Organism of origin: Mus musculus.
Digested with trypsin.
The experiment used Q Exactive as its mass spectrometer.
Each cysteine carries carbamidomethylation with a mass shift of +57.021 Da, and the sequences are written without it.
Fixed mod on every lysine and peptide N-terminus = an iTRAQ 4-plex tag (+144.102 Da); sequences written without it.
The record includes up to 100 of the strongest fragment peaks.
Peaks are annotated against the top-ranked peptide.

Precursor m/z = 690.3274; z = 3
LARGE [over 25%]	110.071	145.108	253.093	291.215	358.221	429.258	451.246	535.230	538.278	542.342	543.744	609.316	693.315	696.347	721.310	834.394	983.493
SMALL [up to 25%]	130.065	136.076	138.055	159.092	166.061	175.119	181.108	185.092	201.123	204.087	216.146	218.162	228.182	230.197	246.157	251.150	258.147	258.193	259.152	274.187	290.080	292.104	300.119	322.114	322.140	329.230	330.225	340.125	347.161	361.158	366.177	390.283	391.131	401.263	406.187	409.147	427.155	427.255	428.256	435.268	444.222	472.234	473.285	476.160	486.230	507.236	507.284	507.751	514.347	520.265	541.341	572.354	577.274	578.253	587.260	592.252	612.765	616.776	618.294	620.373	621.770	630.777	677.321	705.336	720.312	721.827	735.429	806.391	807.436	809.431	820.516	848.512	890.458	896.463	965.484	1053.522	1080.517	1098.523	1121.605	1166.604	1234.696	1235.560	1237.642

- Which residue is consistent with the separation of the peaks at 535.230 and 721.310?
  For a gap of 186.080, the match is tryptophan (W), with residue mass 186.079.

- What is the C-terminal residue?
  K, lysine.

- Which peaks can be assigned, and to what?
  * 291.215 = y1 +K
* 451.246 = y2 +C
* 538.278 = y3 +S
* 609.316 = y4 +A
* 696.347 = y5 +S
* 809.431 = y6 +L
* 896.463 = y7 +S
* 983.493 = y8 +S
* 1098.523 = y9 +D
* 618.294 = y10++ +H
* 246.157 = b1 +T
* 406.187 = b2 +C
* 535.230 = b3 +E
* 721.310 = b4 +W
* 834.394 = b5 +I
* 486.230 = b6++ +H
* 543.744 = b7++ +D
* 587.260 = b8++ +S
* 630.777 = b9++ +S
* 274.187 = y1-NH3
* 520.265 = y3-H2O
* 965.484 = y8-H2O
* 1080.517 = y9-H2O
* 578.253 = b8-H2O++
* 621.770 = b9-H2O++
* 721.827 = b11-H2O++
* 218.162 = a1
* 507.236 = a3
* 693.315 = a4
* 201.123 = int(SL)
* 251.150 = int(IH)
* 253.093 = int(HD)
* 290.080 = int(CE)
* 322.114 = int(HDS-H2O)
* 340.125 = int(HDS)
* 366.177 = int(IHD)
* 427.155 = int(HDSS)
* 476.160 = int(CEW)
* 110.071 = imm H
* 159.092 = imm W
* 145.108 = cleaved tag

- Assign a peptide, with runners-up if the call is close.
  TCEWIHDSSLSASCK [99%]

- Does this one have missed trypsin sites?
  No missed sites.

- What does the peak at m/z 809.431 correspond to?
  It is y6 at m/z 809.431: the last 6 residues (LSASCK), charge 1+.

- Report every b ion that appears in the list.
  b1, b2, b3, b4, b5, b6, b7, b8 and b9.